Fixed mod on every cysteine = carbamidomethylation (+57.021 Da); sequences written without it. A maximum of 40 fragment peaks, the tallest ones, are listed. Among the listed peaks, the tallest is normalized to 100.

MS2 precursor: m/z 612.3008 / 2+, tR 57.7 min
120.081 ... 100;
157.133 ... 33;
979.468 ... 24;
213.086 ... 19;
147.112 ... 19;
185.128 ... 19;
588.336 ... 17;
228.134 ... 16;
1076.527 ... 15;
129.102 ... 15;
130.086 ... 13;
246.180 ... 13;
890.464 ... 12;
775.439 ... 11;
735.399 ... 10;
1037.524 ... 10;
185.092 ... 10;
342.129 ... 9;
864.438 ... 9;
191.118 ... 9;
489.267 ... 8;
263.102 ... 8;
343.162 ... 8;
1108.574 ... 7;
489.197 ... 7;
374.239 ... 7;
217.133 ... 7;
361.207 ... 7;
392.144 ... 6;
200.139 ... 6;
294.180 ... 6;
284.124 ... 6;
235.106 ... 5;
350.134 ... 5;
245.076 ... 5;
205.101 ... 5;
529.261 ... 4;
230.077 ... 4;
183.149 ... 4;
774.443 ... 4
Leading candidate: FPDEFVDNLK - 99%
Modifications: none
Chemical formula: C57H82N12O18
Explained intensity: 67%
Backbone bonds with an ion: 8 of 9
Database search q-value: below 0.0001
Protein match: peptidylprolyl isomerase (HMPREF9195_00363, A0AA87TFK2)
Position in protein: 125-134
Observed mass: 1222.587 Da
Order not shown by the fragments: N8-L9
Ion assignments: 147.112 [y1] | 374.239 [y3] | 489.267 [y4] | 588.336 [y5] | 735.399 [y6] | 864.438 [y7] | 979.468 [y8] | 1076.527 [y9] | 489.197 [b4] | 129.102 [y1-H2O] | 130.086 [y1-NH3] | 217.133 [a2] | 185.092 [int(PD-CO)] | 200.139 [int(NL-CO)] | 213.086 [int(PD)] | 228.134 [int(NL)] | 230.077 [int(DN)] | 245.076 [int(DE)] | 342.129 [int(PDE)] | 343.162 [int(DNL)] | 392.144 [int(DEF)] | 120.081 [immonium F]

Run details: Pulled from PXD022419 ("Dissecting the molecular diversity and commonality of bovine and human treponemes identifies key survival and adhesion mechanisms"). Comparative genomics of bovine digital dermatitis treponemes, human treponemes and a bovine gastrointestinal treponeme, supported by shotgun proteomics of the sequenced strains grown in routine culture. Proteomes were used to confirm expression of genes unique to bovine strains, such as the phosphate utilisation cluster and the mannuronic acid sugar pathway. Proteins were proteolysed with trypsin. Mass spectrometer: Q Exactive.